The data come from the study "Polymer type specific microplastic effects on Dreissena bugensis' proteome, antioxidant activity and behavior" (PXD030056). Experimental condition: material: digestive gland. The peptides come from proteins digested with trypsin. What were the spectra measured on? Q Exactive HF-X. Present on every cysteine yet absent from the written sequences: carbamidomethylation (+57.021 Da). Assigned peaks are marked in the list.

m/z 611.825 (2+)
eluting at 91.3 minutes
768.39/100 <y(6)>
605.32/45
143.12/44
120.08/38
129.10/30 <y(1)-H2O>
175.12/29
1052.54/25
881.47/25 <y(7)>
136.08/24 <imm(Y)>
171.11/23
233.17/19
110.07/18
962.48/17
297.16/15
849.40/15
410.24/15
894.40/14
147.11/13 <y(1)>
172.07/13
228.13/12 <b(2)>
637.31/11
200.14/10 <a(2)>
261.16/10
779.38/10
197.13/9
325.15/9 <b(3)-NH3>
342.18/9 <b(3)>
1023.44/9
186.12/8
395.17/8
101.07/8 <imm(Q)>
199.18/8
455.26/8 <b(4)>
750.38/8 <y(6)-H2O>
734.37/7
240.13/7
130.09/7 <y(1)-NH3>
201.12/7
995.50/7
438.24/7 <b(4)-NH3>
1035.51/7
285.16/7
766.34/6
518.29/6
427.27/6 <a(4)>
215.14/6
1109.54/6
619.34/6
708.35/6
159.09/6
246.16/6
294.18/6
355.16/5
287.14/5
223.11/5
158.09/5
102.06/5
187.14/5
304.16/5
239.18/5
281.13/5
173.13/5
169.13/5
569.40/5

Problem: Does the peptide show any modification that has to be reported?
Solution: No reportable modification.

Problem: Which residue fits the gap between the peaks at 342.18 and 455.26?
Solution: Subtraction gives 113.08, which matches the residue mass of leucine or isoleucine (L/I) (113.08).

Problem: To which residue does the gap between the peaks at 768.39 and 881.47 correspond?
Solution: The gap comes to 113.08. The residue that fits is leucine or isoleucine (L/I), residue mass 113.08.

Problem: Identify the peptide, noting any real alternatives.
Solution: INNIQTQTYK, very high, 99%

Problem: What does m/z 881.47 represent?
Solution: The peak at m/z 881.47 belongs to y(7), i.e. the last 7 residues (IQTQTYK), charge 1+.